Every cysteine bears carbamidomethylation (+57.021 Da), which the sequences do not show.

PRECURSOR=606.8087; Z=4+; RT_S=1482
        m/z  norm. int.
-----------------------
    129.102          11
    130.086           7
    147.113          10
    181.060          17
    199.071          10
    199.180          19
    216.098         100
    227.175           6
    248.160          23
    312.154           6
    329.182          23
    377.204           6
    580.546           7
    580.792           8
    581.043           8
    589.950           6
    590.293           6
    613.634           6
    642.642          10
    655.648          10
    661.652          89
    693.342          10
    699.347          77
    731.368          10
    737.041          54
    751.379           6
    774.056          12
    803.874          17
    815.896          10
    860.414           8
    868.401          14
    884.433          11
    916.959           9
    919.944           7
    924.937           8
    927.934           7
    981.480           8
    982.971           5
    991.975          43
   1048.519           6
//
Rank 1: SQLLGSAHEVQRFHRDADETK
Assignment confidence: highly likely
Theoretical neutral mass: 2423.1942 Da | Explained intensity: 77% | Cleavages seen: 11 of 20 | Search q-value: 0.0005 | Residues the ladder does not order: S1-Q2, V10-D18
Peaks accounted for: 129.102 -> y_1-H2O; 130.086 -> y_1-NH3; 147.113 -> y_1; 199.071 -> b_2-NH3; 199.180 -> LL-CO internal; 216.098 -> b_2; 227.175 -> LL internal; 248.160 -> y_2; 312.154 -> b_3-NH3; 329.182 -> b_3; 377.204 -> y_3; 589.950 -> y_14+++; 613.634 -> y_15+++; 642.642 -> y_16+++; 661.652 -> y_17+++; 699.347 -> y_18+++; 737.041 -> y_19+++; 751.379 -> y_12++; 815.896 -> y_13++; 884.433 -> y_14++; 919.944 -> y_15++; 982.971 -> y_17-H2O++; 991.975 -> y_17++; 1048.519 -> y_18++

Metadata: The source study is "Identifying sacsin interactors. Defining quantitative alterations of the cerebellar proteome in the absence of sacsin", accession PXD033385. Species in the dataset: Homo sapiens and Mus musculus. Enzyme: trypsin. The fragmentation method was HCD.